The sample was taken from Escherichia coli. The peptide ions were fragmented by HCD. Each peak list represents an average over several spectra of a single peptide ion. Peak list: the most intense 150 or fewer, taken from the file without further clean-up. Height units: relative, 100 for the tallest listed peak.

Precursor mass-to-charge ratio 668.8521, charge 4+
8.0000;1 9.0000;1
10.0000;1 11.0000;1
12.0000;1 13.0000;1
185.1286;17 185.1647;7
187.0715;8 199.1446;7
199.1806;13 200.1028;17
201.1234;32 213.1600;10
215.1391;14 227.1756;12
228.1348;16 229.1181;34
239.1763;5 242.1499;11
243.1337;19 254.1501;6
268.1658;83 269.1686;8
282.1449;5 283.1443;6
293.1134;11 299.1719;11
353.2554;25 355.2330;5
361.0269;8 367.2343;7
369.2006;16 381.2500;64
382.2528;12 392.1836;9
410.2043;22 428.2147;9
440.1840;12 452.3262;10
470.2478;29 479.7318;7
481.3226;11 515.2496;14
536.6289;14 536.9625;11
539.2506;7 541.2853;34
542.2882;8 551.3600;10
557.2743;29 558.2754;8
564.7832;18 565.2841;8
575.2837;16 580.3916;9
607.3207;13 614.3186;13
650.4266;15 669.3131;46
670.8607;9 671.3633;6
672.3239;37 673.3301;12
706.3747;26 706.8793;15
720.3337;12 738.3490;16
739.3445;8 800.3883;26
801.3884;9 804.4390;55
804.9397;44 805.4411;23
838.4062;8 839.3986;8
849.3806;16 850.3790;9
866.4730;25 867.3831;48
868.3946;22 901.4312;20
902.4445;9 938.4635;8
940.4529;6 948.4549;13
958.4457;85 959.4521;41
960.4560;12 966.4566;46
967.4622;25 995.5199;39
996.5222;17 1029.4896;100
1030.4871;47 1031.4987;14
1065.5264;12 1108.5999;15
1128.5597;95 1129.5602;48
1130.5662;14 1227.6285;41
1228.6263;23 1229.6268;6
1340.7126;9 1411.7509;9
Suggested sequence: EGLQFYEVVPVALVVAGTQMATGHR
Probability: 99%
Explained intensity: 83%
Species: Escherichia coli
Order taken from the database: E1-G2, L3-Q4, P10-V11, G23-R25
Annotation: [(369.2006, "y3"), (470.2478, "y4"), (541.2853, "y5"), (672.3239, "y6"), (800.3883, "y7"), (901.4312, "y8"), (958.4457, "y9"), (479.7318, "y9^2"), (1029.4896, "y10"), (515.2496, "y10^2"), (1128.5597, "y11"), (564.7832, "y11^2"), (1227.6285, "y12"), (614.3186, "y12^2"), (1340.7126, "y13"), (670.8607, "y13^2"), (1411.7509, "y14"), (706.3747, "y14^2"), (804.4390, "y16^2"), (536.6289, "y16^3"), (187.0715, "b2"), (428.2147, "b4"), (575.2837, "b5"), (738.3490, "b6"), (867.3831, "b7"), (966.4566, "b8"), (1065.5264, "b9"), (392.1836, "y7-NH3^2"), (282.1449, "b3-H2O"), (410.2043, "b4-H2O"), (557.2743, "b5-H2O"), (720.3337, "b6-H2O"), (849.3806, "b7-H2O"), (948.4549, "b8-H2O"), (839.3986, "a7"), (938.4635, "a8"), (185.1286, "int. AL"), (185.1647, "int. LV-CO"), (199.1446, "int. VV"), (201.1234, "int. EV-CO"), (213.1600, "int. LV"), (228.1348, "int. VAG"), (229.1181, "int. EV"), (242.1499, "int. LQ"), (268.1658, "int. PVA"), (293.1134, "int. YE"), (299.1719, "int. GLQ"), (367.2343, "int. VPVA"), (381.2500, "int. PVAL"), (440.1840, "int. FYE"), (539.2506, "int. FYEV"), (269.1686, "int. PVA iso1"), (382.2528, "int. PVAL iso1"), (536.9625, "y16^3 iso1"), (542.2882, "y5 iso1"), (558.2754, "b5-H2O iso1"), (565.2841, "y11^2 iso1"), (671.3633, "y13^2 iso1"), (673.3301, "y6 iso1"), (706.8793, "y14^2 iso1"), (739.3445, "b6 iso1"), (801.3884, "y7 iso1"), (804.9397, "y16^2 iso1"), (805.4411, "y16^2 iso2"), (850.3790, "b7-H2O iso1"), (868.3946, "b7 iso1"), (902.4445, "y8 iso1"), (959.4521, "y9 iso1"), (960.4560, "y9 iso2"), (967.4622, "b8 iso1"), (1030.4871, "y10 iso1"), (1031.4987, "y10 iso2"), (1129.5602, "y11 iso1"), (1130.5662, "y11 iso2"), (1228.6263, "y12 iso1"), (1229.6268, "y12 iso2")]